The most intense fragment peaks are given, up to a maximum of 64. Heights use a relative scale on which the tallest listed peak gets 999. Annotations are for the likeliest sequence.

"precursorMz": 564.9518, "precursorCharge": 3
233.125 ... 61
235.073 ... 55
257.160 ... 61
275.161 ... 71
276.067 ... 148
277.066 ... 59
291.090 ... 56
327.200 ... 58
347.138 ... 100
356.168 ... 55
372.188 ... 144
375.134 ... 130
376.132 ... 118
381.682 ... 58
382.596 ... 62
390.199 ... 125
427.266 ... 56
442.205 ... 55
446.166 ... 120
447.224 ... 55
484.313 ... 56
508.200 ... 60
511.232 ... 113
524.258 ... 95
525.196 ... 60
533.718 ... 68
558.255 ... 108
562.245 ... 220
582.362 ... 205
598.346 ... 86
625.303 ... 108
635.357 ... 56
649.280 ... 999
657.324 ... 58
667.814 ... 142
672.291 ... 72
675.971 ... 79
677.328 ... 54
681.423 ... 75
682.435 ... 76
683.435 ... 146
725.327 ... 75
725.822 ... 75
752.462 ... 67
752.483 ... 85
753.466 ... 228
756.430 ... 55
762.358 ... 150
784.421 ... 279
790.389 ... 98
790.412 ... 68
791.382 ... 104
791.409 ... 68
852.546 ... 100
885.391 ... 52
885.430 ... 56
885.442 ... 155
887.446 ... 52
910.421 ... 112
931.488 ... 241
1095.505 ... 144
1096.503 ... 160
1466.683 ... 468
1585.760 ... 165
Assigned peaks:
y4: 390.199
y6 +GD: 562.245
y7 +S: 649.280
y8 +L: 762.358
y8++: 381.682
y11 +GEF: 1095.505
y14 +NEK: 1466.683
y15++ +L: 790.389
b5: 598.346
b7 +GE: 784.421
b8 +F: 931.488
y3-H2O: 257.160
y4-H2O: 372.188
y10-NH3++: 511.232
y13-H2O++: 667.814
y14-NH3++: 725.327
a7: 756.430
internal-GEFL: 447.224
y11 M+1: 1096.503
Proposed peptide: LLNEKGEFLSGDDGAK
Estimated probability: 99%
Elemental formula: C73H117N19O27; Calculated monoisotopic mass: 1691.8366 Da; Precursor error: -1.8 ppm; Explained intensity: 48%; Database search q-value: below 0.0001; Neutral mass: 1691.834 Da; Stretches of unproven order: N3-K5, G6-E7, G11-D12, D13-K16

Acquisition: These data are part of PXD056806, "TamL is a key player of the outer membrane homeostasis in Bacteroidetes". The sample derives from Flavobacterium johnsoniae. Recorded for this sample: medium: CYE medium. Digestion of the proteins employed trypsin. Analysis was carried out on timsTOF Pro.